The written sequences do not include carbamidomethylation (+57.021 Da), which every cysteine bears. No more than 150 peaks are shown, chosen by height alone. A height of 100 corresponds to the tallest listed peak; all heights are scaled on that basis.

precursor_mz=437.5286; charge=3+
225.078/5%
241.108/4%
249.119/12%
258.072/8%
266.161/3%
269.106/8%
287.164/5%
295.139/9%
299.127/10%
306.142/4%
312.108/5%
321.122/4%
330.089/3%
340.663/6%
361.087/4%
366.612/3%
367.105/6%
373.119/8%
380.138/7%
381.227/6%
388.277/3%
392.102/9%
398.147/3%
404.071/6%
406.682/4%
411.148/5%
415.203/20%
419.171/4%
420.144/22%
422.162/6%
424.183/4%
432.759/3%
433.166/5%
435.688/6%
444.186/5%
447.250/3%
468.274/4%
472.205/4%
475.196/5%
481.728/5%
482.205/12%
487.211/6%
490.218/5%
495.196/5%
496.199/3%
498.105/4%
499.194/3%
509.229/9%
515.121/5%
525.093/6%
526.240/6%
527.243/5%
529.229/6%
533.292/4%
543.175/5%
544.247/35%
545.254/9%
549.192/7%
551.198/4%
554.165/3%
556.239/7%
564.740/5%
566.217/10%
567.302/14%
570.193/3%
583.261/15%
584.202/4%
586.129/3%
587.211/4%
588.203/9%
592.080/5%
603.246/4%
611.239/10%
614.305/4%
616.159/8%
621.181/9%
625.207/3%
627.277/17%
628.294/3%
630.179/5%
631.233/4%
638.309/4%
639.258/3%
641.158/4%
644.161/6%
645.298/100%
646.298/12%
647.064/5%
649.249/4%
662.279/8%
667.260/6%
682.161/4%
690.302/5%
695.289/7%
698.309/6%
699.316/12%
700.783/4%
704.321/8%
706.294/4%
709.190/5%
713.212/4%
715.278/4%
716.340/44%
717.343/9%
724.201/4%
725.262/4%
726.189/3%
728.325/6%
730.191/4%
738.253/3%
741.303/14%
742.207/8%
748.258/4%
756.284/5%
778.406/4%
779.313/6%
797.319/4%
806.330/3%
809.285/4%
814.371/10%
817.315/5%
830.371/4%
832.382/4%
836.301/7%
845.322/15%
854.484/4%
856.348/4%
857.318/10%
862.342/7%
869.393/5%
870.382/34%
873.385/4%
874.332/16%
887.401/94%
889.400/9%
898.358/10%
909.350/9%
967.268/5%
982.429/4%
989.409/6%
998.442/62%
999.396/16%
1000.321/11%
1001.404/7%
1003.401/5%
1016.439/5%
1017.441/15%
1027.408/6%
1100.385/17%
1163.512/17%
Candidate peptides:
  FFEGNATEMHK 99%
Chemical formula: C58H83N15O18S; Monoisotopic mass: 1309.5761 Da; Share of listed intensity explained: 43%; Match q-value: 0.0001; Species: Periconia digitata; Precursor neutral mass: 1309.564 Da
Marked peaks:
y3 415.203
y4 544.247
y5 645.298
y6 716.340
y7 830.371
y8 887.401
y9 1016.439
y10 1163.512
b2 295.139
b3 424.183
b9 1027.408
y2-H2O 266.161
y4-H2O 526.240
y5-H2O 627.277
y6-NH3 699.316
y7-H2O++ 406.682
y8-H2O 869.393
y8-NH3 870.382
y8-NH3++ 435.688
y9-H2O 998.442
y9-NH3 999.396
b6-NH3 649.249
MH-CO internal 241.108
MH internal 269.106
EMH-H2O internal 380.138
EMH internal 398.147
TEMH internal 499.194
y4 isotope 545.254
y5 isotope 646.298
y6 isotope 717.343

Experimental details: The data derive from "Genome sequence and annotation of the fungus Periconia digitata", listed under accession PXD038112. The sample originates from Periconia digitata. Sample conditions: strain: Y3 (CNCM I-4278); material: mycelium. The digestion used trypsin. Instrument = timsTOF Pro.